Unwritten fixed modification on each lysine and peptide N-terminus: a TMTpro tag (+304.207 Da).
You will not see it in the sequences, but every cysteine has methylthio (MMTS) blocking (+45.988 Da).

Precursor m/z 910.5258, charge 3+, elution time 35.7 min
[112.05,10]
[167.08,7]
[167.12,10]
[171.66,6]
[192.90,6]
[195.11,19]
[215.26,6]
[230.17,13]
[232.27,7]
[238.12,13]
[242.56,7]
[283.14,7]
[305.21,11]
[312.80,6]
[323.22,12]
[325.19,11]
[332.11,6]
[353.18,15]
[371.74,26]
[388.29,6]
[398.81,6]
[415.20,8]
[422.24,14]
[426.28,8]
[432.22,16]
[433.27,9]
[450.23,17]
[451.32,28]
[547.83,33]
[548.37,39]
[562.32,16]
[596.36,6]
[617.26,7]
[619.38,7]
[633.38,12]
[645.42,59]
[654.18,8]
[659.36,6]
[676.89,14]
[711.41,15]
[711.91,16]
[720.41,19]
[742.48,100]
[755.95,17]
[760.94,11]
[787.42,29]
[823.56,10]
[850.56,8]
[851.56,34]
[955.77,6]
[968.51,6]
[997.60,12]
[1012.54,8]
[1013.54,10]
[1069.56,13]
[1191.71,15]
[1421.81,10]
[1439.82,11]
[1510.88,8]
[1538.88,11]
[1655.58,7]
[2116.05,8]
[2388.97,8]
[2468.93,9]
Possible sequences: {"NKPGPYSSVPPPSAPPPK": "99%"}
Mass error: -6.5 ppm | Share of listed intensity explained: 64% | Backbone bonds with an ion: 11 of 17 | Taxon: Homo sapiens
Labelled peaks: int(PP-CO) 167.12; int(PP) 195.11; whole tag 305.21; y(3)(2+) 323.22; int(PPSA) 353.18; y(4)(2+) 371.74; int(PGPY) 415.20; b(2)(2+) 426.28; int(PPPSA) 450.23; y(1) 451.32; y(8)(2+) 547.83; y(2) 548.37; y(9)(2+) 596.36; b(6)(2+) 633.38; y(3) 645.42; b(7)(2+) 676.89; b(8)-H2O(2+) 711.41; b(8)-H2O(2+) isotope 711.91; b(8)(2+) 720.41; y(4) 742.48; b(9)-H2O(2+) 760.94; a(2) 823.56; b(2) 851.56; y(7) 997.60; y(9) 1191.71; b(8)-H2O 1421.81; b(8) 1439.82; a(9) 1510.88; b(9) 1538.88

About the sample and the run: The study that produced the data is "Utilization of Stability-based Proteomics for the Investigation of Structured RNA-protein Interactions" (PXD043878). Origin (species): Homo sapiens. Conditions of this sample: strain: LNCaP; material: nuclear lysate. Proteolysis: trypsin. Precursors were fragmented using HCD; instrument: Orbitrap Exploris 480.